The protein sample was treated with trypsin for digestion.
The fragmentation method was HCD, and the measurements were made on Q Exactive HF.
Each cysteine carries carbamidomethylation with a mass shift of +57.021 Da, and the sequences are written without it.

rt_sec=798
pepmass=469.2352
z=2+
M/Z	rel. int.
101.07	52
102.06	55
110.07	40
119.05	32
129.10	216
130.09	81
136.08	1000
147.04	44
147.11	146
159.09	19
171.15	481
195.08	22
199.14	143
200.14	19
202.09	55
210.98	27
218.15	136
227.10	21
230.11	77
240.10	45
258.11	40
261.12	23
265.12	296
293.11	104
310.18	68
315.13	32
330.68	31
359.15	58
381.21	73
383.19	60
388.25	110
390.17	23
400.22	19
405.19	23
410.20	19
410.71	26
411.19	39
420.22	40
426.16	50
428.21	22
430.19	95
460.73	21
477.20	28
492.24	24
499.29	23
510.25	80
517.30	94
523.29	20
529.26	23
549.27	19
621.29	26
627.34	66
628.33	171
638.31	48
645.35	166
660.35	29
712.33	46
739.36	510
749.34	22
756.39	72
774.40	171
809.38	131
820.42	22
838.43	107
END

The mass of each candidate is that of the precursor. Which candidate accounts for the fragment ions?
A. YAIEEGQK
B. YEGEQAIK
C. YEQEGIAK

Select C (YEQEGIAK).

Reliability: confident, 99%
Marked peaks: imm Q at 101.07; imm E at 102.06; y1-H2O at 129.10; y1-NH3 at 130.09; imm Y at 136.08; y1 at 147.11; y2-H2O at 200.14; y2 at 218.15; int. EQ-CO at 230.11; int. EQ-H2O at 240.10; int. EQ at 258.11; a2 at 265.12; b2 at 293.11; int. QEG at 315.13; y4 at 388.25; int. QEGI at 428.21; y5-H2O at 499.29; y5 at 517.30; y6-H2O at 627.34; y6-NH3 at 628.33; y6 at 645.35; y7-H2O at 756.39; y7 at 774.40